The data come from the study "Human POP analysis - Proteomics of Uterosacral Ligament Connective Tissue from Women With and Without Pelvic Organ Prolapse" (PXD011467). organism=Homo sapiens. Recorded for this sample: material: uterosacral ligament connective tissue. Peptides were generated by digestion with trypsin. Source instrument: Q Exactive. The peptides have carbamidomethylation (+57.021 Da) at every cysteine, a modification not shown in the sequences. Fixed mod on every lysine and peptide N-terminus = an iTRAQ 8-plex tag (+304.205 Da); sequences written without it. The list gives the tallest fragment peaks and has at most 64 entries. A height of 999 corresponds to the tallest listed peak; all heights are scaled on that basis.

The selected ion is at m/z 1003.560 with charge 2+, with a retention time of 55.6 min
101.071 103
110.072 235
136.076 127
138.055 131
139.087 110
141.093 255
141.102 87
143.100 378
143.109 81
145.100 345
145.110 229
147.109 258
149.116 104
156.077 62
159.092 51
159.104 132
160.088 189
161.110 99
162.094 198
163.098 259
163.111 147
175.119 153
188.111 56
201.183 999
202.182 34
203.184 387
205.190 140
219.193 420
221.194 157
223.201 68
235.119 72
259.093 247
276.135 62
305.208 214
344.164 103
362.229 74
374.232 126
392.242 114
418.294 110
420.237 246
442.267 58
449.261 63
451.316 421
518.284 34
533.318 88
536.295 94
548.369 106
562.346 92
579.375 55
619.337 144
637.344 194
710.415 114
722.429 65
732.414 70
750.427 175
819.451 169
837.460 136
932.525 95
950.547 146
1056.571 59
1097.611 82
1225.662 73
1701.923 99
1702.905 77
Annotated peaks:
ion	m/z
y1 +K	451.316
y2 +Q	579.375
y3 +M	710.415
y6 +FQA	1056.571
b1 +S	392.242
b2 +G	449.261
b3 +S	536.295
b4 +T	637.344
b5 +I	750.427
b6 +S	837.460
b7 +L	950.547
b8 +F	1097.611
b9 +Q	1225.662
y2-17	562.346
b3-18	518.284
b4-18	619.337
b5-18	732.414
b6-18	819.451
b7-18	932.525
a5	722.429
imm. Q	101.071
Suggested sequence: SGSTISLFQAMQK (very high)
Modifications: only the fixed ones; Formula: C74[13C]14H148N22[15N]2O26S; Theoretical neutral mass: 2005.1128 Da; Share of listed intensity explained: 25%; Cleavages seen: 12 of 12; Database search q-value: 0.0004; From protein: Plectin (PLEC, Q15149); Location: 3578-3590; Specificity: one end was not made by the enzyme